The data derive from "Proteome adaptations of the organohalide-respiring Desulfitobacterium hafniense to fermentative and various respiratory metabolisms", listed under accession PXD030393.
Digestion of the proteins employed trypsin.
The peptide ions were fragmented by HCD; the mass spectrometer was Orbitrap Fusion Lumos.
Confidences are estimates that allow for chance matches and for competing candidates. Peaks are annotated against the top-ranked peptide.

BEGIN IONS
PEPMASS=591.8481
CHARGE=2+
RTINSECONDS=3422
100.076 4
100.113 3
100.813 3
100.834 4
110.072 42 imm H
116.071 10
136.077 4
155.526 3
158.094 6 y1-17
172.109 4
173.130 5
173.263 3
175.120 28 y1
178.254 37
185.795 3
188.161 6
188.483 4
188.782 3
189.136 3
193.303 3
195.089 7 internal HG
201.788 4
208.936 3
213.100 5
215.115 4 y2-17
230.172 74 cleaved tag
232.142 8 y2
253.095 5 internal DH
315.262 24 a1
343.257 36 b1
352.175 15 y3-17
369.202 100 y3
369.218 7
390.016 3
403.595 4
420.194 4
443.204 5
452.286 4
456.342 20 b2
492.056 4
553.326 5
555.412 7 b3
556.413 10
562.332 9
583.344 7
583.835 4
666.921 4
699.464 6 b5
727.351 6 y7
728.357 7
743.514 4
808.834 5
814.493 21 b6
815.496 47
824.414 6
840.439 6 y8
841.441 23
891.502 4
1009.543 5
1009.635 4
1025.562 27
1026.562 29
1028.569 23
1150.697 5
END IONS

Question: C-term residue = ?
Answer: R = arginine.

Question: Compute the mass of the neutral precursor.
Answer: Evaluating 2 × (m/z − 1.00728) gives 1181.682 Da.

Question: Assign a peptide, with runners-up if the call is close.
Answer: (tmt)-IIVSGDHGR (prob. 0.99)

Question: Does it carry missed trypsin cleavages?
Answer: No, none.

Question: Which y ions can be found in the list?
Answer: y1, y2, y3, y7 and y8.

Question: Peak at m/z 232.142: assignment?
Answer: m/z: 232.142 | Ion: y2 | Description: the last 2 residues (GR), charge 1+